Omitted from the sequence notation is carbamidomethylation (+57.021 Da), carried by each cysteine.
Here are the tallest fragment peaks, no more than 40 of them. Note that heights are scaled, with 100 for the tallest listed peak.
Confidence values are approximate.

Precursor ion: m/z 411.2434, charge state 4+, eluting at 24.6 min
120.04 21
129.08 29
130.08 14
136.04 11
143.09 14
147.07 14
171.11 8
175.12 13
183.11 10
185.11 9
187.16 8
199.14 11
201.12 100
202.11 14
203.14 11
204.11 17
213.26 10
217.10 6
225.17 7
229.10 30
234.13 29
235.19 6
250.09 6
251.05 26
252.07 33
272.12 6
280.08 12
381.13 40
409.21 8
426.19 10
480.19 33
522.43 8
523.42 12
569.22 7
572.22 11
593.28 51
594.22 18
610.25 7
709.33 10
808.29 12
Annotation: 593.28 y5-NH3; 129.08 b2; 594.22 y5-NH3 13C; 175.12 y1; 808.29 y7; 709.33 y6; 426.19 y3; 610.25 y5; 272.12 y2-NH3
Candidate: AGIASLAHLVVAIHNR
Posterior probability: 90%
Mods: none
Chemical formula: C73H124N24O19
Monoisotopic mass: 1640.9475 Da
Mass error: -1.8 ppm
Explained intensity: 22%
Cleavages seen: 6 of 15
Neutral mass: 1640.944 Da
Order taken from the database: A1-G2, I3-L9, A12-I13, H14-N15

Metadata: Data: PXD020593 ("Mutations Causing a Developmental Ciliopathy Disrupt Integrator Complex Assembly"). The study's record names Drosophila melanogaster and Homo sapiens. Sample details: strain: S2. Cleaved with trypsin. Measurements were performed with Orbitrap Fusion as the instrument. Fragments were measured at unit resolution, so match them within 0.5 m/z.